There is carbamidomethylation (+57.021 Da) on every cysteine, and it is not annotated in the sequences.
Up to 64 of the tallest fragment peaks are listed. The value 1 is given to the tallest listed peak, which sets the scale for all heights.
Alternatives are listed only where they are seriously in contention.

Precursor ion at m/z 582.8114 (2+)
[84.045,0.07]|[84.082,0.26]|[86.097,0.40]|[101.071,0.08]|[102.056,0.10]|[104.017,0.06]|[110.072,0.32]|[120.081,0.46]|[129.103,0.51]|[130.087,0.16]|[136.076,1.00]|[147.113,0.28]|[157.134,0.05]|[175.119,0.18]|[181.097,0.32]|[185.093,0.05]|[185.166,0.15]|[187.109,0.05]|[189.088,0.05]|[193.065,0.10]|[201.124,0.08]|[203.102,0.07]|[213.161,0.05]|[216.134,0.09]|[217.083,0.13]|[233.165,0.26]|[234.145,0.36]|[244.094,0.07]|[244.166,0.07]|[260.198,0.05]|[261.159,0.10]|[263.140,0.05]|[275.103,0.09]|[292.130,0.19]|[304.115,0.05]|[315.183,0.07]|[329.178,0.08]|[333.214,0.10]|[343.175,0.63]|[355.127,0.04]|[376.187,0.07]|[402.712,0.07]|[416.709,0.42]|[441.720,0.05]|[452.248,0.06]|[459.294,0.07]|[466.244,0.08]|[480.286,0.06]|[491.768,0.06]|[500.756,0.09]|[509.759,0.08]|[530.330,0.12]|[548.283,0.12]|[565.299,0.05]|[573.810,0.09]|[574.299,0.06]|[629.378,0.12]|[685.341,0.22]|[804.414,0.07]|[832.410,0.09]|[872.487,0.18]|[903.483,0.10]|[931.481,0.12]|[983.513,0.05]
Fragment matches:
147.113,y1+
234.145,y2+
333.214,y3+
480.286,y4+
548.283,b4+
685.341,b5+
343.175,b5++
832.410,b6+
416.709,b6++
931.481,b7+
466.244,b7++
509.759,b8++
129.103,y1-H2O+
130.087,y1-NH3+
216.134,y2-H2O+
500.756,b8-H2O++
804.414,a6+
903.483,a7+
573.810,prec-H2O++
574.299,prec-NH3++
187.109,int(VS)
84.082,immonium K-NH3
86.097,immonium L/I
110.072,immonium H
120.081,immonium F
136.076,immonium Y
Peptide call: RDYLHFVSK
Probability: 99%
Mods: none | Theoretical neutral mass: 1163.6087 Da | Mass error: -0.4 ppm | Explained intensity: 64% | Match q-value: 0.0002 | Source protein: Small ribosomal subunit protein uS17 (Esi_0002_0268, D7FQB6) | Residues: 119-127 | Measured neutral mass: 1163.608 Da | Order taken from the database: R1-L4

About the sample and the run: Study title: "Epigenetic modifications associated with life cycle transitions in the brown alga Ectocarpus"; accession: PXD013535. Sample from Ectocarpus siliculosus. The sample: strain: Ec32; material: histones from isolated nuclei; extract: acid-extracted histones, SDS-PAGE gel band, protease digest. Proteolysis: trypsin. Acquired on Q Exactive HF-X with HCD.